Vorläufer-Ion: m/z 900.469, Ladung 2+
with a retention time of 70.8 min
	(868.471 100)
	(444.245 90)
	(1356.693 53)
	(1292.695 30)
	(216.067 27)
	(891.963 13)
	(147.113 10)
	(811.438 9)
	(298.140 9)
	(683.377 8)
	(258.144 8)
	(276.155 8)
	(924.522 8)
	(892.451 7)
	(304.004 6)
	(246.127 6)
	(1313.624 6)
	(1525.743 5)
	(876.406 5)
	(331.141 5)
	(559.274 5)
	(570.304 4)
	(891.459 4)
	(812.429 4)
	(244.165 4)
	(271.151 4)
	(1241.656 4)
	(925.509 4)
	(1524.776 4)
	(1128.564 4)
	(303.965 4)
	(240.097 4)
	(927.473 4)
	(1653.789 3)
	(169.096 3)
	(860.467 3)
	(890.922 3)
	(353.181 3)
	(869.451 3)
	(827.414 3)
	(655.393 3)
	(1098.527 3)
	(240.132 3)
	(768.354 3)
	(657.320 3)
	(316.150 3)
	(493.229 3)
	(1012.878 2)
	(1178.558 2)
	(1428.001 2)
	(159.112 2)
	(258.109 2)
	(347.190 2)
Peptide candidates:
  NRDLAIQLGM(+15.99)LDPAEK (confident)
Theoretical neutral mass: 1798.9247 Da
Matched intensity: 75%
Fragment matches: 147.113 (y1), 169.096 (internal PA), 258.144 (y2-H2O), 271.151 (b2), 276.155 (y2), 298.140 (internal PAE), 347.190 (y3), 444.245 (y4), 559.274 (y5), 570.304 (b5), 683.377 (b6), 811.438 (b7), 827.414 (b15++), 868.471 (p-CH4SO++), 876.406 (y8), 891.459 (p-H2O++), 891.963 (p-NH3++), 924.522 (b8), 1128.564 (b10), 1241.656 (b11), 1292.695 (b12-CH4SO), 1356.693 (b12), 1524.776 (b14)

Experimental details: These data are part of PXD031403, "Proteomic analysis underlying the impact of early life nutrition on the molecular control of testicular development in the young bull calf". The sample material stems from Bos taurus. Conditions of this sample: material: testes parenchyma. Digest: trypsin. The instrument in this experiment was Q Exactive; ions were fragmented by HCD.